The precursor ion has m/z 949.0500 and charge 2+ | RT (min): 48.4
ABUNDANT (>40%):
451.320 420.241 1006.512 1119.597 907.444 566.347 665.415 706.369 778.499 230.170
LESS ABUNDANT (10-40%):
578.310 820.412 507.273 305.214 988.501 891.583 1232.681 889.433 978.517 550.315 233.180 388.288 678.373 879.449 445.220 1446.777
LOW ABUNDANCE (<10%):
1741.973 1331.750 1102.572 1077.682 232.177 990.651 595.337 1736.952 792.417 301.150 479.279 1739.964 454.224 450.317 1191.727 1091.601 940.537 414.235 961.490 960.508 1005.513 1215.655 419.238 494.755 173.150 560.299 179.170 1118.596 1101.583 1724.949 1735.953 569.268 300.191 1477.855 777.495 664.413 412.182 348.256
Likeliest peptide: [TMTpro]-DSAQNSVIIVDK[TMTpro], 99%
Molecular formula: C70[13C]14H143N17[15N]4O27
Theoretical neutral mass: 1896.0813 Da
Error: +2.2 ppm
Matched intensity: 83%
Bond coverage: 11 of 11
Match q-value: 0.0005
Protein: Transferrin receptor protein 1 (TFRC, P02786)
Organism: Homo sapiens
Order not shown by the fragments: none
Ion assignments: internal SVI at 300.191, internal NSV at 301.150, cleaved tag at 305.214, internal NSVI at 414.235, b1 at 420.241, y1 at 451.320, a2 at 479.279, b2 at 507.273, a3 at 550.315, b3-H2O at 560.299, y2 at 566.347, b3 at 578.310, y3 at 665.415, a4 at 678.373, b4 at 706.369, y4 at 778.499, a5 at 792.417, b5 at 820.412, a6 at 879.449, b6-H2O at 889.433, y5 at 891.583, b6 at 907.444, prec-NH3++ at 940.537, a7 at 978.517, b7-H2O at 988.501, y6 at 990.651, b7 at 1006.512, y7 at 1077.682, a8 at 1091.601, b8-H2O at 1101.583, b8-NH3 at 1102.572, b8 at 1119.597, y8 at 1191.727, b9-NH3 at 1215.655, b9 at 1232.681, b10 at 1331.750, b11 at 1446.777, y11 at 1477.855

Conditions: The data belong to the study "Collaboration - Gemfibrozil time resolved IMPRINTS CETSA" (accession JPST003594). Sample source (organism): Homo sapiens. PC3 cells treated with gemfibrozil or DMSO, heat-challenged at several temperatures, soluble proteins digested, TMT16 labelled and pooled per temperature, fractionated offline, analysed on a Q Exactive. Recorded for this sample: strain: PC3; fraction: 8. The digest was prepared with trypsin. Recorded with HCD fragmentation (instrument: Q Exactive).